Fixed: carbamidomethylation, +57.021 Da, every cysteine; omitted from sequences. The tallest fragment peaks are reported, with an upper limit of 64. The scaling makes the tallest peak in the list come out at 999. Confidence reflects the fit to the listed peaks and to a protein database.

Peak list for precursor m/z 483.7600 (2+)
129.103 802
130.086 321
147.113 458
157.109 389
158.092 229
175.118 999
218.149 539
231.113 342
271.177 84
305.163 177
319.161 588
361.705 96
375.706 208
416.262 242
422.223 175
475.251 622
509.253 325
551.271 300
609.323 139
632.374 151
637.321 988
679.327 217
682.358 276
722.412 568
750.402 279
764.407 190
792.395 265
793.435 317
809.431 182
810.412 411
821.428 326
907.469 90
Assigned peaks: 175.118 y(1); 416.262 y(3); 682.358 y(5); 810.412 y(6); 422.223 b(3); 551.271 b(4); 679.327 b(5); 157.109 y(1)-H2O; 158.092 y(1)-NH3; 271.177 y(2)-NH3; 475.251 p-NH3 2+
Possible peptides:
1) RQHEQLR, probability 90%
PTMs: none
Theoretical neutral mass: 965.5155 Da
Error: -10.4 ppm
Intensity explained: 35%
Backbone bonds with an ion: 6 of 6
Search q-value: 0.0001
Precursor neutral mass: 965.505 Da
Order not fixed by the main ion series: none

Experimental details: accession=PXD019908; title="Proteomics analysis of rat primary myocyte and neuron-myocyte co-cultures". Sample species: Rattus norvegicus. Digestion of the proteins employed trypsin. What were the spectra measured on? Q Exactive.